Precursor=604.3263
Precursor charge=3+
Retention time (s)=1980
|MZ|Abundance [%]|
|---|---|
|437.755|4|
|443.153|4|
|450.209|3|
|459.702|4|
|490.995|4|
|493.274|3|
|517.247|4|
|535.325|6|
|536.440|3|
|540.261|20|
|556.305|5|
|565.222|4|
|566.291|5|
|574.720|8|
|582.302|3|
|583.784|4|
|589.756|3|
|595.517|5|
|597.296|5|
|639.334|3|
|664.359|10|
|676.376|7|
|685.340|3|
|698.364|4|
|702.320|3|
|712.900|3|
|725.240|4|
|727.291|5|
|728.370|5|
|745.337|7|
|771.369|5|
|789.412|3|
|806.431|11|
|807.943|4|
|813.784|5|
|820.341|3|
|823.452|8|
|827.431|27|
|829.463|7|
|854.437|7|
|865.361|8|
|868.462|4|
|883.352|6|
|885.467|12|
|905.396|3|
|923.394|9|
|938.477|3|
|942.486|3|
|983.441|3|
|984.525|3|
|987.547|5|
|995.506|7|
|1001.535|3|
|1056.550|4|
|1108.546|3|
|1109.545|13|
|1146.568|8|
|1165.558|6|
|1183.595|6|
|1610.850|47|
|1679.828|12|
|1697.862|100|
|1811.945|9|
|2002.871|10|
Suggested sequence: ISADKLQEVYEGFIAK
Confidence: almost certain
Molecular formula: C83H131N19O26; Precursor error: +3.2 ppm; Share of listed intensity explained: 42%; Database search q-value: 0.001; Observed mass: 1809.957 Da; Residues whose order the peaks leave open: A3-D4, K5-L6, Q7-E8, G12-K16
Fragment matches:
* 535.325 = y5
* 583.784 = y10-NH3(2+)
* 664.359 = y6
* 712.900 = y12(2+)
* 827.431 = y7
* 885.467 = b8
* 984.525 = b9
* 1183.595 = y10
* 1610.850 = y14
* 1697.862 = y15

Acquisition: Source species: Phytophthora nicotianae. Sample conditions: material: zoospore cell body membrane fraction; time: zoospore stage; medium: V8 liquid medium, then 2% water agar for 7 days, zoospores released in water; extract: membrane-enriched (Mem-PER), SDS-PAGE gel band in-gel tryptic digest. The peptides come from proteins digested with trypsin. MS instrument: timsTOF Pro.